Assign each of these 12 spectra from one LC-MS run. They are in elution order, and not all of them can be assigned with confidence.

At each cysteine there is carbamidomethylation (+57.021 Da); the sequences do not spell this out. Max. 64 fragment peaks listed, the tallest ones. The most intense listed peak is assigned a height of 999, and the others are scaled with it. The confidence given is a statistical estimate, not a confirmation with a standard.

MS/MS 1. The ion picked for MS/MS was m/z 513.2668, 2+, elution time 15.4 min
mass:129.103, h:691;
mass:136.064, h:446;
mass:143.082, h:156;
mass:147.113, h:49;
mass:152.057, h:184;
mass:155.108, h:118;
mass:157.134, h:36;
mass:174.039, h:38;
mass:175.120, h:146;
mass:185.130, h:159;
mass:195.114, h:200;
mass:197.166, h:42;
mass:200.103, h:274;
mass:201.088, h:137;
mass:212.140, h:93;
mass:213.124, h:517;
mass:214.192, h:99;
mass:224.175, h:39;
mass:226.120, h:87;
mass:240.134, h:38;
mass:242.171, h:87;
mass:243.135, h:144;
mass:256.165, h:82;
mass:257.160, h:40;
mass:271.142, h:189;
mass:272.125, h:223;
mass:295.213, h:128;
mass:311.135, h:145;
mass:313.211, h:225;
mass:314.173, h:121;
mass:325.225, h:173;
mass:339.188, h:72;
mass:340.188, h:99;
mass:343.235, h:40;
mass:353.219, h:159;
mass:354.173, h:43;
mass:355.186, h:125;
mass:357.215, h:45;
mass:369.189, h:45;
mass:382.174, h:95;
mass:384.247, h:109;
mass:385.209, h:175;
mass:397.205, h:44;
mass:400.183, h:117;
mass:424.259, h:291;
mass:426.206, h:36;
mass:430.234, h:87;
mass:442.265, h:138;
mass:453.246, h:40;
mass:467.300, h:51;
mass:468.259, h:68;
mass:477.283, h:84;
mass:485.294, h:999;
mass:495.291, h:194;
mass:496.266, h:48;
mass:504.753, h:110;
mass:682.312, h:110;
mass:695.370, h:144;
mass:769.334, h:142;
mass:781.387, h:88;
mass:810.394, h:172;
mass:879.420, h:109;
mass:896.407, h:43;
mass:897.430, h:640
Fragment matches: nothing assigned
Top candidate: no reliable match

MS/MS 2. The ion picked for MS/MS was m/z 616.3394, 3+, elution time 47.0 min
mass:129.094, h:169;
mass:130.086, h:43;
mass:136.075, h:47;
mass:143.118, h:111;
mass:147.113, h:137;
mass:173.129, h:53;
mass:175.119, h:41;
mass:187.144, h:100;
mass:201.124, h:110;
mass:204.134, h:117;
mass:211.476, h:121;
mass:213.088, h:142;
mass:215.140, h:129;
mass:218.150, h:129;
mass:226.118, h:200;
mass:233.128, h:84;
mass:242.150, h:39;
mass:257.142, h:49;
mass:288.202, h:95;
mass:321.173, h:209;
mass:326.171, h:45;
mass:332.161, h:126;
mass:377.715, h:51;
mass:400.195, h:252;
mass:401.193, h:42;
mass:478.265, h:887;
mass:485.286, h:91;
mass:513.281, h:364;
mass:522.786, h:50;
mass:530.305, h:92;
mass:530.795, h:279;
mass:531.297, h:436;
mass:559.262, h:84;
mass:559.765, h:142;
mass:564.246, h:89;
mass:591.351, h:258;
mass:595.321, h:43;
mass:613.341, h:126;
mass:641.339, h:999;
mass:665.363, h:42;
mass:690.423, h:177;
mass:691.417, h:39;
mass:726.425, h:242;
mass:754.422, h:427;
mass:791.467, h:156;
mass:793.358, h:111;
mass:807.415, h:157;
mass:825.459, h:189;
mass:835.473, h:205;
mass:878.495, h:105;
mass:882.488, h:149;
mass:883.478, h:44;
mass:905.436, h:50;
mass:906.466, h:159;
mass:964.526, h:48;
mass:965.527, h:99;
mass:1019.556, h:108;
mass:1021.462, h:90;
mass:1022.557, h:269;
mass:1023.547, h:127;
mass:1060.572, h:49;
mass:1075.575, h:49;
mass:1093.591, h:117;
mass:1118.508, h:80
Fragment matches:
mz,ion
147.113,y1 +K
218.150,y2 +A
478.265,y4 +PY
591.351,y5 +L
690.423,y6 +V
791.467,y7 +T
878.495,y8 +S
965.527,y9 +S
1022.557,y10 +G
1093.591,y11 +A
400.195,b3 +RDQ
513.281,b4 +I
257.142,b4++
641.339,b5 +Q
321.173,b5++
754.422,b6 +I
377.715,b6++
825.459,b7 +A
882.488,b8 +G
130.086,y1-NH3
201.124,y2-NH3
1075.575,y11-H2O
485.286,a4
613.341,a5
726.425,a6
242.150,QI internal
332.161,PYA internal
136.075,imm. Y
Top candidate: RDQIQIAGSSTVLPYAK [confident, 99%]

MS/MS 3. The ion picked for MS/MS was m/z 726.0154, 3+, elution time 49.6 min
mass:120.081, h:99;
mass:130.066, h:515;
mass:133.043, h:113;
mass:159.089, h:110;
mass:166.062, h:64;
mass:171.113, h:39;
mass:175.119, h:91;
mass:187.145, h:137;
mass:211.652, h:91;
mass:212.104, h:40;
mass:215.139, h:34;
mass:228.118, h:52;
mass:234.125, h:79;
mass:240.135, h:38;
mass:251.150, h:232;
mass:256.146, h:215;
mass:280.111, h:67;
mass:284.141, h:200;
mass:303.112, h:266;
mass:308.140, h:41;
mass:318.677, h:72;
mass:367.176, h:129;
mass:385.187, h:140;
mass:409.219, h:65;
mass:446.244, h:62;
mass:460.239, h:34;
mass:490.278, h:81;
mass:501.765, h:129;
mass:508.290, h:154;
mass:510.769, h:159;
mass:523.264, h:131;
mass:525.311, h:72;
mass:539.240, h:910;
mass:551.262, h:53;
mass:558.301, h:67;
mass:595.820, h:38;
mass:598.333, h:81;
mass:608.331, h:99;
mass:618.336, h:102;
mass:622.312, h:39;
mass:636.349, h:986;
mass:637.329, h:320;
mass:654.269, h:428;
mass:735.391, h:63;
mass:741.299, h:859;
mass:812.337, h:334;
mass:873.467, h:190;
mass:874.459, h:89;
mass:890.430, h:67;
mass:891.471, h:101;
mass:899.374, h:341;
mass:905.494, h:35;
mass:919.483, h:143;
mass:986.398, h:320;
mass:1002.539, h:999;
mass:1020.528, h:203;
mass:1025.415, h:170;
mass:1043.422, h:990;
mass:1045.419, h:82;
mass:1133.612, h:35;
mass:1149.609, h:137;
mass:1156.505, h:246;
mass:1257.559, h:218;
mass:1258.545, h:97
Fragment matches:
mz,ion
175.119,y1 +R
539.240,y4 +GCF
654.269,y5 +N[+0.9840]
741.299,y6 +S
812.337,y7 +A
899.374,y8 +S
986.398,y9 +S
1043.422,y10 +G
1156.505,y11 +I
1257.559,y12 +T
251.150,b2 +IH
409.219,b4 +GT
508.290,b5 +V
636.349,b6 +Q
318.677,b6++
919.483,b8 +PW
460.239,b8++
1020.528,b9 +T
510.769,b9++
1133.612,b10 +I
595.820,b11++ +G
1025.415,y10-H2O
490.278,b5-H2O
618.336,b6-H2O
501.765,b9-H2O++
558.301,b10-H2O++
171.113,IG internal
187.145,TI-CO internal
215.139,TI internal
256.146,PW-CO internal
284.141,PW internal
367.176,PWT-H2O internal
385.187,PWT internal
120.081,imm. F
133.043,imm. C(cam)
Top candidate: IHGTVQPWTIGSSASN[+0.9840]GCFR [confident, 99%]

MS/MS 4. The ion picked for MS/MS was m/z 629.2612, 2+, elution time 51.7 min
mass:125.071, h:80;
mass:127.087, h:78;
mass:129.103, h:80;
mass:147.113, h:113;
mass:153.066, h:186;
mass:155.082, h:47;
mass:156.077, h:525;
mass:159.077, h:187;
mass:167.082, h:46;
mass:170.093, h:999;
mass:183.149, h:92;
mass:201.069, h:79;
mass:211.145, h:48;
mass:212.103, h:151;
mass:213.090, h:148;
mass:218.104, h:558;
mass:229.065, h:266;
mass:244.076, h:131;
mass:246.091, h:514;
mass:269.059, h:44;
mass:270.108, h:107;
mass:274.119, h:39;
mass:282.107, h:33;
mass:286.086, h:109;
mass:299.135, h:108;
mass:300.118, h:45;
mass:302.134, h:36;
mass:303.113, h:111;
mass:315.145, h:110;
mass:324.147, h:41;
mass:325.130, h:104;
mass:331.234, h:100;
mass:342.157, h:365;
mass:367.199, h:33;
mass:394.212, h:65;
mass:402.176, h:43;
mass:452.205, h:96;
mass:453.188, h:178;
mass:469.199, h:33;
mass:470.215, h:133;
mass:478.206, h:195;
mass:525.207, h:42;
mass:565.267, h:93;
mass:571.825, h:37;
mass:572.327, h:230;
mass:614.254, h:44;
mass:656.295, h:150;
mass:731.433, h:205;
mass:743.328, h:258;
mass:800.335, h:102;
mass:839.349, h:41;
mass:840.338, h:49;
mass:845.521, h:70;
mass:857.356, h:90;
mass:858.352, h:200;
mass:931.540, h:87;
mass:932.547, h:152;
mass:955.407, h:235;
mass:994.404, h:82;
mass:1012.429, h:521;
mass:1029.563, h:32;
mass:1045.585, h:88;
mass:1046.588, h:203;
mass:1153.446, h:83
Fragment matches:
mz,ion
156.077,y1 +H
342.157,y2 +W
470.215,y3 +Q
656.295,y4 +W
743.328,y5 +S
858.352,y6 +D
955.407,y7 +P
478.206,y7++
1012.429,y8 +G
246.091,b2 +NM
303.113,b3 +G
324.147,y2-H2O
452.205,y3-H2O
453.188,y3-NH3
840.338,y6-H2O
469.199,y7-H2O++
229.065,b2-NH3
286.086,b3-NH3
127.087,GP-CO internal
155.082,GP internal
270.108,GPD internal
274.119,SW internal
282.107,PDS-H2O internal
300.118,PDS internal
315.145,WQ internal
402.176,SWQ internal
614.254,PDSWQ internal
800.335,PDSWQW internal
Top candidate: NMGPDSWQWH [confident, 99%]

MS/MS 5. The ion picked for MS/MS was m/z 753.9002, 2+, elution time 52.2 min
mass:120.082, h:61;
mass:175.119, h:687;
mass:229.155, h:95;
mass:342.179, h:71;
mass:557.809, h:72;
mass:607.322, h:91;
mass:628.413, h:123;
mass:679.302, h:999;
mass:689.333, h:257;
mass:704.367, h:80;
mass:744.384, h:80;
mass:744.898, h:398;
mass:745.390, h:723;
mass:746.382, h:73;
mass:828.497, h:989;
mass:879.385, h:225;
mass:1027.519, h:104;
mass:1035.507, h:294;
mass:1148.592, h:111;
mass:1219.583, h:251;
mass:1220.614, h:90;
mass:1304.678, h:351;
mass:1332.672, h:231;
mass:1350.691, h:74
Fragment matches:
mz,ion
175.119,y1 +R
628.413,y5
828.497,y7 +AE
704.367,y12++
342.179,b3 +VNQ
679.302,b6 +LSD[+21.9819]
879.385,b8 +AE
1219.583,b11 +VLQ
1332.672,b12 +I
1035.507,y9-NH3
1148.592,y10-NH3
1304.678,a12
744.898,p-H2O++
745.390,p-NH3++
Top candidate: VNQLSDAEVLQIR + a sodium ion in place of a proton (+21.982 Da) (site open) [fairly confident, 90%]

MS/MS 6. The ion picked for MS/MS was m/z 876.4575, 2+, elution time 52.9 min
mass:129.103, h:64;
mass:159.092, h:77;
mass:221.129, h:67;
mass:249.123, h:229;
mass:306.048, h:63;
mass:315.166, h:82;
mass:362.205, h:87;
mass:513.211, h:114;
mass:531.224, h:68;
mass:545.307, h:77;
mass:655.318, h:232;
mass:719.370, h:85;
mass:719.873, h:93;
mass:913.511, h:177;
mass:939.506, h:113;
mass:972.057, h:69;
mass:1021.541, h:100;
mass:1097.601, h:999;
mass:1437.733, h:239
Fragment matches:
mz,ion
913.511,y9
1097.601,y11 +PS
1437.733,y14 +PGW
719.370,y14++
315.166,b3 +KGE
655.318,b6 +PGW
159.092,imm. W
719.873,y14++ isotope
Top candidate: KGEPGWPSPAGIETLGR [tentative, 60%]

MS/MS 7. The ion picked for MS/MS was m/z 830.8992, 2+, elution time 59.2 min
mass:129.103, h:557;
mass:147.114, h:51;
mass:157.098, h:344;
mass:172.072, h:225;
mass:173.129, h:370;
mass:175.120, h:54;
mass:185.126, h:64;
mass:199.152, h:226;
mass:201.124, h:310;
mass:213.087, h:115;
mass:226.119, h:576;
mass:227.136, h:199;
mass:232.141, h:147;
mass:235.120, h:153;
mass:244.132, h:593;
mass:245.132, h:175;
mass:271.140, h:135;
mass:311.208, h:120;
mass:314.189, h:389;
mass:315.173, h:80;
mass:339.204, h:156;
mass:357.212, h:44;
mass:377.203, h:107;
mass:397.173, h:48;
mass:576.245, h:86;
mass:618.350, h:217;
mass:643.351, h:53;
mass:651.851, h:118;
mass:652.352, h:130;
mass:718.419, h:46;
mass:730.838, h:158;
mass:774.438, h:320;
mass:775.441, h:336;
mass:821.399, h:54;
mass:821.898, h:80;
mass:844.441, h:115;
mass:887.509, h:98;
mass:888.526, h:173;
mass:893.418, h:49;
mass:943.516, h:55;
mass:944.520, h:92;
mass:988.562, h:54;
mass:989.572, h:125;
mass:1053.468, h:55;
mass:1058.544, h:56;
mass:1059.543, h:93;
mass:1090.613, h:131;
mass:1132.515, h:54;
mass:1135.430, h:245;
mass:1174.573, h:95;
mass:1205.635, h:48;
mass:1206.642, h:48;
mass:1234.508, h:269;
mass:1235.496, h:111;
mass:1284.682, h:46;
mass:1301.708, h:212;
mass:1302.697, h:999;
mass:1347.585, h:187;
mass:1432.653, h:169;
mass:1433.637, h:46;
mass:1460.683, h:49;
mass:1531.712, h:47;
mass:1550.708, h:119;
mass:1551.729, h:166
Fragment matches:
mz,ion
147.114,y1 +K
1135.430,y10
1234.508,y11 +V
1347.585,y12 +L
1460.683,y13 +L
730.838,y13++
201.124,b2 +SL
129.103,y1-H2O
173.129,a2
821.898,p-H2O++
Top candidate: SLLLVEDCAEGFGTK with a sodium ion in place of a proton (+21.982 Da); the site is not settled [tentative, 40%]

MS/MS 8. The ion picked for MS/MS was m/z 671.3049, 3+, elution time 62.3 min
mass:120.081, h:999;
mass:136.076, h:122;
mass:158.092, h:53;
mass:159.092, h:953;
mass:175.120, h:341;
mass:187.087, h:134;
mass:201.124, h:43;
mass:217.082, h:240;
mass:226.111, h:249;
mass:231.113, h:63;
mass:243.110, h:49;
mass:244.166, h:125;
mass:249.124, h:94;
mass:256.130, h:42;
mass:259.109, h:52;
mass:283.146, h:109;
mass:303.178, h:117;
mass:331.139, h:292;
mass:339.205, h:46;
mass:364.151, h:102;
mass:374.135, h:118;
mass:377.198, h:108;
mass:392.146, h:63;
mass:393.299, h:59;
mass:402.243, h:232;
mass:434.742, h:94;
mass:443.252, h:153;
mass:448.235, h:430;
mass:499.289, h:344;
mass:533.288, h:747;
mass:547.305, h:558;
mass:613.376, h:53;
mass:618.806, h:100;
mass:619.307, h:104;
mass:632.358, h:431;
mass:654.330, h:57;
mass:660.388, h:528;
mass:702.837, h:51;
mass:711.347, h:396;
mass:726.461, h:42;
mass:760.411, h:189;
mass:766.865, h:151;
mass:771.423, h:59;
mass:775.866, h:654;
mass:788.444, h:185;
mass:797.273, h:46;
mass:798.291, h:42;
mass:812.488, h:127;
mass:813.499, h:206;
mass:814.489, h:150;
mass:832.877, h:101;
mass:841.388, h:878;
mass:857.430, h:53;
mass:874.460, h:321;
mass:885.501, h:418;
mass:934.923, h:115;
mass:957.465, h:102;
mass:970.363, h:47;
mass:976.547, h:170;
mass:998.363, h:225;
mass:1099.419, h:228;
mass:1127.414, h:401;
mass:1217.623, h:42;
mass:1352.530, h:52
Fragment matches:
mz,ion
175.120,y1 +R
377.198,y3 +AM
448.235,y4 +A
547.305,y5 +V
660.388,y6 +L
788.444,y7 +Q
885.501,y8 +P
443.252,y8++
618.806,y11++ +AE[+21.9819]E
654.330,y12++ +A
711.347,y13++ +N
775.866,y14++ +E
841.388,y15++ +M
331.139,b3 +SGW
998.363,b9
1127.414,b10 +E
1352.530,b12 +PQ
158.092,y1-NH3
771.423,y7-NH3
434.742,y8-NH3++
702.837,y13-NH3++
766.865,y14-H2O++
832.877,y15-NH3++
1099.419,a10
339.205,PQL internal
159.092,imm. W
619.307,y11++ isotope
Top candidate: SGWMENAAEEPQLVAAMR with a sodium ion in place of a proton (+21.982 Da); the site is not settled [fairly confident, 90%]

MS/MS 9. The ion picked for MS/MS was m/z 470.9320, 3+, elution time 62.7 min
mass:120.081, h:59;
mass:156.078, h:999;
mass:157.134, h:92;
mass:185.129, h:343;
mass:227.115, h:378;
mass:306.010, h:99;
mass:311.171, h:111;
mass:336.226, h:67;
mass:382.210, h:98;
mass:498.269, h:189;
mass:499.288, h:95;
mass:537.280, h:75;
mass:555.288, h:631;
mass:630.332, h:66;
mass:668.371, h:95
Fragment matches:
mz,ion
156.078,y1 +H
227.115,y2 +A
498.269,y5 +GTL
555.288,y6 +G
668.371,y7 +I
185.129,b2 +IA
537.280,y6-H2O
157.134,a2
Top candidate: IALIGSGMIGGTLAH [fairly confident, 90%]

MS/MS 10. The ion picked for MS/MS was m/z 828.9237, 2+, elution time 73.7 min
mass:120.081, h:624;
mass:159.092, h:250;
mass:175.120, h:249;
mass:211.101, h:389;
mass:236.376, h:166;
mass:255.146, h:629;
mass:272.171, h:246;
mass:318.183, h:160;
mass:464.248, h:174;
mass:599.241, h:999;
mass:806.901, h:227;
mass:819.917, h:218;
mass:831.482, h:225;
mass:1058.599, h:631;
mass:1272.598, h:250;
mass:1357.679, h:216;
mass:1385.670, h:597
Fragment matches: nothing assigned
Top candidate: unknown

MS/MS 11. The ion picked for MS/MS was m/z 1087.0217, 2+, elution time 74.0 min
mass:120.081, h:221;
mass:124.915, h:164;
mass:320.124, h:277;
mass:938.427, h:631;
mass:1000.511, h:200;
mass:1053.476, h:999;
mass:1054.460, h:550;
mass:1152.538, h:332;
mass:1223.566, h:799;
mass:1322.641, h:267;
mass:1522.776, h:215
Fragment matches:
mz,ion
938.427,y8
1053.476,y9 +N[+0.9840]
1152.538,y10 +V
1223.566,y11 +A
1322.641,y12 +V
1522.776,y14 +SL
320.124,b3 +DGF
120.081,imm. F
Top candidate: DGFVTMSLVAVN[+0.9840]GSQGFWEK [fairly confident, 90%]

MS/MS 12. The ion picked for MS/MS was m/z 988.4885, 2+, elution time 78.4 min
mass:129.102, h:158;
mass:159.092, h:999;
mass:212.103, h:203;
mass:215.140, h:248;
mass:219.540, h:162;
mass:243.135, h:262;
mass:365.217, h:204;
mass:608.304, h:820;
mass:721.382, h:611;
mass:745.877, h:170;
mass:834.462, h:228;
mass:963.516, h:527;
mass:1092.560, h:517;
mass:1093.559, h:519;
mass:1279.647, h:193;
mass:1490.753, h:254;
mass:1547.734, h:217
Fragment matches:
mz,ion
365.217,y3 +FAK
608.304,y6 +GGE
721.382,y7 +L
834.462,y8 +I
963.516,y9 +E
1092.560,y10 +E
243.135,b2 +IE
129.102,y1-H2O
215.140,a2
212.103,PN internal
159.092,imm. W
1093.559,y10 isotope
Top candidate: IEWGPNWEEILGGEFAK selected as M+1 [fairly confident, 90%]

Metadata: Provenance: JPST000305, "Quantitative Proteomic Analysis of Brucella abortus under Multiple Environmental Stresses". Organism of origin: Brucella abortus. Recorded for this sample: strain: 104-M; material: cells. The protease used was trypsin. The instrument in this experiment was Q Exactive.